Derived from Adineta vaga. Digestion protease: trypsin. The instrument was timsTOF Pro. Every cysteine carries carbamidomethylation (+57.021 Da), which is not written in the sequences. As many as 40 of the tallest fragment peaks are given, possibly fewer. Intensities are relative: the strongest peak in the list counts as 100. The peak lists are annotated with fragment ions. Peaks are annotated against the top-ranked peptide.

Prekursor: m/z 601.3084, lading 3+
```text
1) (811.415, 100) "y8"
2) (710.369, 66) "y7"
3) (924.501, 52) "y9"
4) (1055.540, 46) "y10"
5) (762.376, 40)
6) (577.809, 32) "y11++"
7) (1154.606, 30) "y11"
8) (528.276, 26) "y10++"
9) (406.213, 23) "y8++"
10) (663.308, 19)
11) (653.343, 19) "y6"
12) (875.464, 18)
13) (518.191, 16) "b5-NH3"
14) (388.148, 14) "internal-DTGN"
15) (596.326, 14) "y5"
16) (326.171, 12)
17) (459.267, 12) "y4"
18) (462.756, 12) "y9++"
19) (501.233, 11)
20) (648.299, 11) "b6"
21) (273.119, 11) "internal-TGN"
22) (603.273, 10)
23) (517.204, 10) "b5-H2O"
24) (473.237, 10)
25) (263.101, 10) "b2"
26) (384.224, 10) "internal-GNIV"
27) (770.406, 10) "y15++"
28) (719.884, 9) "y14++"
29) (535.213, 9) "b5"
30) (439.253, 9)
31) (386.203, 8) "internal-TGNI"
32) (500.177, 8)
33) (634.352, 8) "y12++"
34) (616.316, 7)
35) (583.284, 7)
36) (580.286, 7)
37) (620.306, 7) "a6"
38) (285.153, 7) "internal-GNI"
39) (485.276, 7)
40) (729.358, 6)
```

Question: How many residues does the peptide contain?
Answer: Peptide length = 17 residues.

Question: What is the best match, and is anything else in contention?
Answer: FDTGNIVMITGGHNLGR 0.99
Another precursor seems to contribute: DPLIVSAGWDK/2 at m/z 600.82, with b3 326.171, b4 439.253, y6 663.308, y7 762.376, y8 875.464